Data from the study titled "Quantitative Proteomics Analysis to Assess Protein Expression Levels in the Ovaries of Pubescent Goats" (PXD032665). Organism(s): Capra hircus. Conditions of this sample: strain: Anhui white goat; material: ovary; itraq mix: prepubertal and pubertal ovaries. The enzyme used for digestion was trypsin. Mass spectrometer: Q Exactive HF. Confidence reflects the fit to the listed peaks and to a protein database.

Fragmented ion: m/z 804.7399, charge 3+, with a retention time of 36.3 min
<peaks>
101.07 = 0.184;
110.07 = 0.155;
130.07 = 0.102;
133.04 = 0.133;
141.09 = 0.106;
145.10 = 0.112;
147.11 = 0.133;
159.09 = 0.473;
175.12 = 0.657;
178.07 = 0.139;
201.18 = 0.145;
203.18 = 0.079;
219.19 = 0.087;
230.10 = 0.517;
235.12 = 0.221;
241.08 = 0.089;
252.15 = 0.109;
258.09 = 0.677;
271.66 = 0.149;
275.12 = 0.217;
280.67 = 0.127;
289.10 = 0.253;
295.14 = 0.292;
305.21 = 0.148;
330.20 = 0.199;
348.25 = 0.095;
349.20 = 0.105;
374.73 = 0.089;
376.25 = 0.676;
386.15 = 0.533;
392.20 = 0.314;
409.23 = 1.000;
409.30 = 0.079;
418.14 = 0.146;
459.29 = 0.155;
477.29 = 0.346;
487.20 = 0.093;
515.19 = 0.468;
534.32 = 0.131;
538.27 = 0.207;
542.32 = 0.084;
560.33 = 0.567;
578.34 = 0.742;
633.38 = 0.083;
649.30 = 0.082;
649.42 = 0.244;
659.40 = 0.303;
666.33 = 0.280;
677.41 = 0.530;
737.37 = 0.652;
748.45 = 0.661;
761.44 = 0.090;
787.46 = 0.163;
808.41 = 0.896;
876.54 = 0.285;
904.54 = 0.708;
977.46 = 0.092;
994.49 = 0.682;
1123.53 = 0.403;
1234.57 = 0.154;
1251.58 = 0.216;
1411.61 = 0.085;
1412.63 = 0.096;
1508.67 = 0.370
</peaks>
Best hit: [iTRAQ8plex]-ATTVAGVPC[Carbamidomethyl]QEWAAQEPHR - 99%
Chemical formula: C97[13C]7H162N31[15N]O32S
Calculated monoisotopic mass: 2411.1959 Da
Mass error: +0.8 ppm
Backbone bonds with an ion: 16 of 18
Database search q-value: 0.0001
From protein: Plasminogen (PLG, A0A452E7A0)
Taxon: Capra hircus
Observed mass: 2411.198 Da
Order not shown by the fragments: G6-V7, P17-H18
Marked peaks: 175.12 (y1), 409.23 (y3), 538.27 (y4), 666.33 (y5), 737.37 (y6), 808.41 (y7), 994.49 (y8), 1123.53 (y9), 1251.58 (y10), 1411.61 (y11), 1508.67 (y12), 376.25 (b1), 477.29 (b2), 578.34 (b3), 677.41 (b4), 748.45 (b5), 904.54 (b7), 392.20 (y3-NH3), 649.30 (y5-NH3), 977.46 (y8-NH3), 1234.57 (y10-NH3), 459.29 (b2-H2O), 560.33 (b3-H2O), 659.40 (b4-H2O), 787.46 (b6-H2O), 348.25 (a1), 649.42 (a4), 876.54 (a7), 230.10 (int(PC[Carbamidomethyl]-CO)), 235.12 (int(PH)), 258.09 (int(PC[Carbamidomethyl])), 289.10 (int(C[Carbamidomethyl]Q)), 386.15 (int(PC[Carbamidomethyl]Q)), 418.14 (int(C[Carbamidomethyl]QE)), 515.19 (int(PC[Carbamidomethyl]QE)), 101.07 (immonium Q), 110.07 (immonium H), 133.04 (immonium C(cam)), 159.09 (immonium W), 305.21 (cleaved tag)